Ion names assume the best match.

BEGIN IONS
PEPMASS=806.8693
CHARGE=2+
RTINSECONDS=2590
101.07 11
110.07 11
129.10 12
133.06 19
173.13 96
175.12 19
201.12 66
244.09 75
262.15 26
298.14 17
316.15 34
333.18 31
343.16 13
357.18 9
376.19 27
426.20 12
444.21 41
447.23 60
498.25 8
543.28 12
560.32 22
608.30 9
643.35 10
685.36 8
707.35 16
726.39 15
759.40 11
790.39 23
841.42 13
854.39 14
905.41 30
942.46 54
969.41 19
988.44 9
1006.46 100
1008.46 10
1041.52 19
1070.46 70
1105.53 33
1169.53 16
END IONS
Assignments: 101.07 (Imm-Q), 173.13 (a2), 175.12 (y1), 201.12 (b2), 244.09 (int. DQ), 262.15 (y2), 298.14 (b3-18), 316.15 (b3), 343.16 (int. DQV), 357.18 (int. LDQ), 376.19 (y3), 426.20 (b4-18), 444.21 (b4), 447.23 (y4), 543.28 (b5), 560.32 (y5), 643.35 (y6-64), 707.35 (y6), 790.39 (y7-64), 854.39 (y7), 905.41 (y8-64), 969.41 (y8), 1006.46 (y9-64), 1070.46 (y9), 1105.53 (y10-64), 1169.53 (y10)
Assignment: SLDQVTDM[Oxidation]M[Oxidation]IANSR (prob. 99%)
PTMs: oxidation on M8 and oxidation on M9 | Formula: C63H109N19O26S2 | Calculated mass: 1611.7233 Da | Share of listed intensity explained: 79% | Cleavages seen: 12 of 13 | Taxon: Homo sapiens | Stretches of unproven order: S1-L2

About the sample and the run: Source species: Homo sapiens. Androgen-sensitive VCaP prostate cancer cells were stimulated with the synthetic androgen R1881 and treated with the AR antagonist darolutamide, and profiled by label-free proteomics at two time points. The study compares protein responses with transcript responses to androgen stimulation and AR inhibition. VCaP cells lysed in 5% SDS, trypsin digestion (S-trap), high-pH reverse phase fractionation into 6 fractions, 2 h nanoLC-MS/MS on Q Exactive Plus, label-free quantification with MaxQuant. Digested with trypsin. Fragment spectra were generated by HCD and measured on Q Exactive Plus.